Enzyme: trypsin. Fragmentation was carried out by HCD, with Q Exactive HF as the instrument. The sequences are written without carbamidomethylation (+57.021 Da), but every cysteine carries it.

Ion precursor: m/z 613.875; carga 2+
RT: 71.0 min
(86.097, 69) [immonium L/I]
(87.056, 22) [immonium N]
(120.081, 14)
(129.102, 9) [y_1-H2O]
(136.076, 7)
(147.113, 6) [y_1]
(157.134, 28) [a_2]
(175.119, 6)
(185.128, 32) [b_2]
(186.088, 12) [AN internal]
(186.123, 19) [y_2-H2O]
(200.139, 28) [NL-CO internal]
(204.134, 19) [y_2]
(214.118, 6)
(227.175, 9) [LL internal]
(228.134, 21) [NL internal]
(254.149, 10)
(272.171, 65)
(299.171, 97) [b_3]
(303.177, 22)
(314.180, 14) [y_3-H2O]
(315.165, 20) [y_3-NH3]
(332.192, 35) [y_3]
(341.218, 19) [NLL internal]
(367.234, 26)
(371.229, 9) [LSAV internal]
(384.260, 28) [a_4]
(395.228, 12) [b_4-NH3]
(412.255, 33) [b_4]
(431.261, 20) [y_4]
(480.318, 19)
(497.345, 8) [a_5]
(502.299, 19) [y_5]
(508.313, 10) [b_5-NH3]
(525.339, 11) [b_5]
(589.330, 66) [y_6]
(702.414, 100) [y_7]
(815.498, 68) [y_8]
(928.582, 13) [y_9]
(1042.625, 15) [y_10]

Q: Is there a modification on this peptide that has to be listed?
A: None.

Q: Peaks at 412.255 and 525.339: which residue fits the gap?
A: They sit 113.084 apart, and that matches leucine or isoleucine (L/I) (residue mass 113.084).

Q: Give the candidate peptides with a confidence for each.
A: LANLLLSAVQGK
Probability correct: 99%
Alternatives: none in contention

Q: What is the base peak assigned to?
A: The identity of the m/z 702.414 peak is y_7: the last 7 residues (LSAVQGK), charge 1+.

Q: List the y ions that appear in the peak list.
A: y1, y2, y3, y4, y5, y6, y7, y8, y9 and y10.

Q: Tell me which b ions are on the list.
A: b2, b3, b4 and b5.

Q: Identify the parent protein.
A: Deoxyribose-phosphate aldolase (deoC, D8DXN3), residues 305 to 316.